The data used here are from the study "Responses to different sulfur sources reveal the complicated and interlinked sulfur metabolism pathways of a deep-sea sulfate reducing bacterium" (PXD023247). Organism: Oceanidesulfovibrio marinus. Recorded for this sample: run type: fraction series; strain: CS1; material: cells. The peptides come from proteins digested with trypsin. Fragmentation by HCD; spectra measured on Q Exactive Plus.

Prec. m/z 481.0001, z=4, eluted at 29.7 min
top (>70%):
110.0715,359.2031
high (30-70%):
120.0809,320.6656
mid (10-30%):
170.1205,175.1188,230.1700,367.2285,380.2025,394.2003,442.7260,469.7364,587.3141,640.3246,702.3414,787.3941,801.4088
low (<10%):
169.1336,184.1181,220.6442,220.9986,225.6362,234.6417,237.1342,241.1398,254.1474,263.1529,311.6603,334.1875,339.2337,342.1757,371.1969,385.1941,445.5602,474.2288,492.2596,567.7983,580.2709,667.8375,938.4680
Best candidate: [+229.1629]-HTGDFPVHVDIDPSR [confident, 99%]
Calculated mass: 1919.9693 Da | Precursor error: +1.1 ppm | Measured neutral mass: 1919.971 Da
Annotation: 359.2031: y3, 110.0715: immonium H, 320.6656: b4++, 120.0809: immonium F, 367.2285: b1, 702.3414: y6, 394.2003: b5++, 640.3246: b4, 442.7260: b6++, 175.1188: y1, 787.3941: b5, 587.3141: y5, 801.4088: y7, 230.1700: tag ion, 469.7364: y8++, 311.6603: b4-H2O++, 184.1181: b1++, 254.1474: b3-H2O++, 237.1342: internal-VH, 234.6417: b2++, 225.6362: b2-H2O++, 339.2337: a1, 263.1529: b3++, 334.1875: internal-PVH, 567.7983: y10++, 492.2596: b7++, 445.5602: b10+++, 474.2288: y4, 938.4680: y8, 342.1757: y3-NH3, 385.1941: b5-H2O++, 667.8375: b10++